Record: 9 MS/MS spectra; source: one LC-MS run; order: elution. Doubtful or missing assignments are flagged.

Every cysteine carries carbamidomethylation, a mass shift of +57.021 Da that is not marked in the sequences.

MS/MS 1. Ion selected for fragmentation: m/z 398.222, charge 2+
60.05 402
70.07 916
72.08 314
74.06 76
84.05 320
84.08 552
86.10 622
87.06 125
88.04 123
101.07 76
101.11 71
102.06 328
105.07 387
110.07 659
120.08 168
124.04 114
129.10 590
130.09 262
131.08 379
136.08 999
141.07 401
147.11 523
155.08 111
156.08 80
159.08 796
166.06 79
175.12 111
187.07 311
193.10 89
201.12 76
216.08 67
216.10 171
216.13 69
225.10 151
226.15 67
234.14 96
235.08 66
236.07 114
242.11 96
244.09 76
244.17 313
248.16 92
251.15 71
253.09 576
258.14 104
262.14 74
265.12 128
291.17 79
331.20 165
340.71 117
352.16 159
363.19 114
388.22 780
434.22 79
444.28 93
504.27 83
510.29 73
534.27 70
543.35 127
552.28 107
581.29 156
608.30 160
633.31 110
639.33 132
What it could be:
  DHVLSPK (prob. 99%)
Matched peaks: {"70.07": "imm P", "110.07": "imm H", "86.10": "imm L/I", "129.10": "y1-H2O", "253.09": "b2", "84.08": "imm K-NH3", "147.11": "y1", "60.05": "imm S", "72.08": "imm V", "244.17": "y2", "130.09": "y1-NH3", "331.20": "y3", "352.16": "b3", "225.10": "a2", "543.35": "y5", "88.04": "a1", "340.71": "y6²⁺", "552.28": "b5", "444.28": "y4", "101.11": "imm K", "534.27": "b5-H2O", "226.15": "y2-H2O", "235.08": "b2-H2O"}

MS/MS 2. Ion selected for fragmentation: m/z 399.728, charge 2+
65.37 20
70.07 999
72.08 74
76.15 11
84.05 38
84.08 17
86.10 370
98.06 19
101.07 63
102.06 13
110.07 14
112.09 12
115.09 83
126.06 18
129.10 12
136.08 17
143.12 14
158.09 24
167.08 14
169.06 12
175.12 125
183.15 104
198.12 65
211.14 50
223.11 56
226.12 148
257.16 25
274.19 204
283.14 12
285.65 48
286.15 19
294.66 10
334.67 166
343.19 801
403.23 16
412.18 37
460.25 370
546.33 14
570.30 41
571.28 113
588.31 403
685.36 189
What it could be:
  LPQGEVR (prob. 99%)
Matched peaks: {"70.07": "imm P", "343.19": "y6²⁺", "588.31": "y5", "86.10": "imm L/I", "460.25": "y4", "274.19": "y2", "685.36": "y6", "334.67": "y6-NH3²⁺", "226.12": "int PQ", "175.12": "y1", "571.28": "y5-NH3", "183.15": "a2", "72.08": "imm V", "198.12": "int PQ-CO", "101.07": "imm Q", "211.14": "b2", "285.65": "y5-H2O²⁺", "570.30": "y5-H2O", "84.05": "imm E-H2O", "412.18": "int PQGE", "257.16": "y2-NH3", "158.09": "y1-NH3", "403.23": "y3", "102.06": "imm E", "112.09": "imm R-NH3", "283.14": "int PQG", "294.66": "y5²⁺"}

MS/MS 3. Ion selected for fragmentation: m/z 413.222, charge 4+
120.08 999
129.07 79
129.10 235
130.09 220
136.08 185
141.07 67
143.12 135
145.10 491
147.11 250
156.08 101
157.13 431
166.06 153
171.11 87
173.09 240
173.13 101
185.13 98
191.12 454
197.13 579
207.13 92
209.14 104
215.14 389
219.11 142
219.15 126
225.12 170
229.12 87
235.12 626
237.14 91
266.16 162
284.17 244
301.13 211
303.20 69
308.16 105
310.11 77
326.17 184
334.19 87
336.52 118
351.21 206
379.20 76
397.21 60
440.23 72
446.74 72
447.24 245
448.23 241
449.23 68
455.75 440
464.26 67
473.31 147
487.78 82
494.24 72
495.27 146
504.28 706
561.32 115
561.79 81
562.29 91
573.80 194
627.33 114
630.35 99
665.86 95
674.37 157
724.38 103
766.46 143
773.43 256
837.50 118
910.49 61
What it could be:
  ELTAIDPHVNIYHK (prob. 99%)
Matched peaks: {"504.28": "y8²⁺", "455.75": "y7²⁺", "215.14": "a2", "773.43": "y6", "147.11": "y1", "447.24": "y3", "284.17": "y2", "448.23": "int PHVN", "129.10": "y1-H2O", "130.09": "y1-NH3", "136.08": "imm Y", "326.17": "b3-H2O", "225.12": "b2-H2O", "266.16": "y2-H2O", "674.37": "y5", "336.52": "y8³⁺", "561.32": "int PHVNI", "724.38": "int PHVNIY", "562.29": "y9²⁺ M+1", "334.19": "int PHV", "561.79": "y9²⁺", "464.26": "int HVNI", "910.49": "y7", "397.21": "b4-H2O"}
Likely interfering peptide: AFVAIGDHAGHVGLGVK, charge 4, m/z 412.73; its peaks: b2 219.11, y3 303.20, y5 473.31, y8 766.46, y9 837.50

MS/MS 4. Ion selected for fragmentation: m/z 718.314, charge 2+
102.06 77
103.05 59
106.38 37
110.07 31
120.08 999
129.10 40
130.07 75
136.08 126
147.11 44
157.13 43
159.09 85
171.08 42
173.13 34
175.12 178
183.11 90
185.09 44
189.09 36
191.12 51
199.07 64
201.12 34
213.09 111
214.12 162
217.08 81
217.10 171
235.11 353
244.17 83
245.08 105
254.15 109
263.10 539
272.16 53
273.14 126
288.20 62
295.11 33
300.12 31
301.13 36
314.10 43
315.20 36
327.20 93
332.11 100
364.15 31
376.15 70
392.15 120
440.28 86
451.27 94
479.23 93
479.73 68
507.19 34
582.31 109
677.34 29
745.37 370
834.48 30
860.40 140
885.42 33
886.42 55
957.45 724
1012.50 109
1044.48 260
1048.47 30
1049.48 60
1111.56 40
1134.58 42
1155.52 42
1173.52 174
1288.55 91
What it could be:
  FDESPDYMYLR (prob. 99%)
Matched peaks: {"120.08": "imm F", "957.45": "y7", "263.10": "b2", "745.37": "y5", "235.11": "a2", "1044.48": "y8", "175.12": "y1", "1173.52": "y9", "860.40": "y6", "136.08": "imm Y", "392.15": "b3", "213.09": "int PD", "582.31": "y4", "245.08": "int DE", "332.11": "int DES", "451.27": "y3", "1288.55": "y10", "217.08": "int ES", "102.06": "imm E", "376.15": "int PDY", "199.07": "int ES-H2O", "288.20": "y2", "185.09": "int SP", "314.10": "int DES-H2O", "1155.52": "y9-H2O", "189.09": "int ES-CO", "507.19": "int PDYM", "295.11": "int YM", "300.12": "int SPD", "364.15": "a3"}

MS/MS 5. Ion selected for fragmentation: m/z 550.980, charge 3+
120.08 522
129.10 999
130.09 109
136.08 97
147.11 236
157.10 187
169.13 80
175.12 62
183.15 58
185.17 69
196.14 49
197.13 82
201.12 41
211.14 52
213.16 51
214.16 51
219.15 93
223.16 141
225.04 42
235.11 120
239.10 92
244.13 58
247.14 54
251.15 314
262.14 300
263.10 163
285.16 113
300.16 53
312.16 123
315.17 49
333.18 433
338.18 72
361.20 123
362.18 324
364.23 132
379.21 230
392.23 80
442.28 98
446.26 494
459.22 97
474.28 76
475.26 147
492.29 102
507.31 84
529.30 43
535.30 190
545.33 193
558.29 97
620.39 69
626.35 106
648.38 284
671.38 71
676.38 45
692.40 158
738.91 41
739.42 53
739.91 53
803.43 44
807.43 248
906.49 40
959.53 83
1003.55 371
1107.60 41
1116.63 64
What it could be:
  GVQIHLPVDFVIADK (prob. 99%)
Matched peaks: {"129.10": "a2", "120.08": "imm F", "446.26": "y4", "333.18": "y3", "1003.55": "y9", "251.15": "int IH", "262.14": "y2", "648.38": "b6", "807.43": "y7", "147.11": "y1", "379.21": "int QIH", "545.33": "y5", "535.30": "b5", "157.10": "b2", "263.10": "int DF", "692.40": "y6", "223.16": "int IH-CO", "364.23": "int IHL", "312.16": "int PVD", "235.11": "int DF-CO", "285.16": "b3", "130.09": "y1-NH3", "492.29": "int QIHL", "558.29": "int PVDFV", "459.22": "int PVDF", "219.15": "int FV-CO", "507.31": "a5", "959.53": "b9", "197.13": "int PV", "169.13": "int PV-CO", "671.38": "int PVDFVI", "620.39": "a6", "185.17": "int VI-CO", "1116.63": "y10", "244.13": "y2-H2O", "183.15": "int LP-CO", "247.14": "int FV", "739.42": "y13-H2O²⁺ M+1", "300.16": "int IAD", "211.14": "int LP", "213.16": "int VI", "315.17": "y3-H2O", "738.91": "y13-H2O²⁺", "906.49": "y8"}

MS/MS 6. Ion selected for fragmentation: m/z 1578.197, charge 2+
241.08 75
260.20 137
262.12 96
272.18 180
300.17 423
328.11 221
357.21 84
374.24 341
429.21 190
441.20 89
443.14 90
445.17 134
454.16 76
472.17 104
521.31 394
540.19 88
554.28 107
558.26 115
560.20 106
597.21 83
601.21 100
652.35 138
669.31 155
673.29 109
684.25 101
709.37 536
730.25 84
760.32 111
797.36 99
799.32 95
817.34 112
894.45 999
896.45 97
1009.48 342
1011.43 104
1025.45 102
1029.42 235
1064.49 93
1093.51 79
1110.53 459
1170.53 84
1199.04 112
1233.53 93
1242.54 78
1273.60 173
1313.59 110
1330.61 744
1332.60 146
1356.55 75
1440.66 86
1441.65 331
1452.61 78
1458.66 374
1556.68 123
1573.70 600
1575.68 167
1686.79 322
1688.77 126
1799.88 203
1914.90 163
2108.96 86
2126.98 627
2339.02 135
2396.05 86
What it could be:
  LWEEDSGPDPDDLLDQGYTDGQGMFNLK (prob. 99%)
Matched peaks: {"894.45": "y8", "1330.61": "y12", "2126.98": "y19", "1573.70": "y14", "709.37": "y6", "1110.53": "y10", "300.17": "b2", "521.31": "y4", "1458.66": "y13", "1009.48": "y9", "374.24": "y3", "1441.65": "y13-NH3", "1686.79": "y15", "1029.42": "b9", "328.11": "int DPD", "1799.88": "y16", "429.21": "b3", "272.18": "a2", "1273.60": "y11", "1914.90": "y17", "669.31": "int PDDLLD", "652.35": "y5", "260.20": "y2", "445.17": "int WEE", "1556.68": "y14-NH3", "558.26": "b4", "817.34": "b7", "760.32": "b6", "1313.59": "y12-NH3", "673.29": "b5", "554.28": "int PDDLL", "560.20": "int WEED", "262.12": "int FN", "799.32": "b7-H2O", "1233.53": "y23-NH3²⁺", "443.14": "int DPDD", "441.20": "int PDDL", "540.19": "int PDPDD", "2108.96": "y19-H2O", "2396.05": "y22", "1440.66": "y13-H2O", "357.21": "y3-NH3", "1093.51": "y10-NH3"}

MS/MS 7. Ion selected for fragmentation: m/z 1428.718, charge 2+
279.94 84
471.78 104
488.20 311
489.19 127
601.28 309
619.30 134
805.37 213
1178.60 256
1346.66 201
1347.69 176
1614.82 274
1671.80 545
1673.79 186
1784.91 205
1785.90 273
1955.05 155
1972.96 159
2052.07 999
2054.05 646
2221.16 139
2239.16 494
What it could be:
  CPFTIWPGILGPGNPAGGGFQLTAGQSR (prob. 90%)
Matched peaks: {"2052.07": "y22", "1671.80": "y18", "488.20": "b4-H2O", "601.28": "b5-H2O", "1614.82": "y17", "1785.90": "y19 M+1", "1178.60": "y12", "805.37": "b6", "1784.91": "y19", "1346.66": "y14", "2221.16": "y23-NH3", "619.30": "b5"}

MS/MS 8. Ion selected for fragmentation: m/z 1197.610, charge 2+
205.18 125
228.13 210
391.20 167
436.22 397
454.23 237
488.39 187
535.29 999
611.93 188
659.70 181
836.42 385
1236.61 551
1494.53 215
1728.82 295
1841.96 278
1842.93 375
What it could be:
  EPLNVLESYLGTLEFDAIENK (prob. 60%)
Matched peaks: {"535.29": "b5-H2O", "1236.61": "y11", "436.22": "b4-H2O", "836.42": "y7", "1728.82": "y15", "454.23": "b4", "228.13": "int LN"}

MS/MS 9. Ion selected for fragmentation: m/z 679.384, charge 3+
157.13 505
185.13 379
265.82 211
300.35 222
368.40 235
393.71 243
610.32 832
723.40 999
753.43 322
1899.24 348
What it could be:
  ALASITNSLLDTIIGFASTK (prob. 60%)
Matched peaks: {"723.40": "y7", "610.32": "y6", "157.13": "a2", "185.13": "b2"}

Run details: Protease for the digest: trypsin. Fragmentation | HCD.